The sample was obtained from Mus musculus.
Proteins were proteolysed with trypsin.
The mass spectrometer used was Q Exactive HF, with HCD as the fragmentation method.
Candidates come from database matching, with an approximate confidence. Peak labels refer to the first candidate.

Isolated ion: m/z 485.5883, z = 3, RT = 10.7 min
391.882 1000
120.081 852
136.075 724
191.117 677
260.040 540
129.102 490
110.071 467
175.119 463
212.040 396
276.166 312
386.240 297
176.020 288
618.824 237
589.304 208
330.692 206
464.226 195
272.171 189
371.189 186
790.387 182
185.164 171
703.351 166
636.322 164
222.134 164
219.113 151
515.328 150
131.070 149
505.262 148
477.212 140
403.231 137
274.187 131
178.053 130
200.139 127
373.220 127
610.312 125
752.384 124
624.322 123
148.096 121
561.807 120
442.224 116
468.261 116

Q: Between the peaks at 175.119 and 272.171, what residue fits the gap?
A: The gap comes to 97.052. The residue that fits is proline (P), residue mass 97.053.

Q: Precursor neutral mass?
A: 1453.743 Da, calculated as (m/z − 1.00728) × 3.

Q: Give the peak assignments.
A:
110.071  imm(H)
120.081  imm(F)
175.119  y1
191.117  a2
219.113  b2
272.171  y2
373.220  y3
505.262  y8^2
561.807  y9^2
610.312  y10-NH3^2
618.824  y10^2
624.322  y5
752.384  y6

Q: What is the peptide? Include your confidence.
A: AFNLEKQNHTPR, 99%

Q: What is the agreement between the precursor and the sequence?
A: The m/z should be 485.5881 in theory, so the error is +0.3 ppm.

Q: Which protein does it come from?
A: Non-POU domain-containing octamer-binding protein (Nono, Q99K48), residues 6 to 17.

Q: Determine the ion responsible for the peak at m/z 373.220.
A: Peak m/z 373.220 -> y3: the last 3 residues (TPR), charge 1+.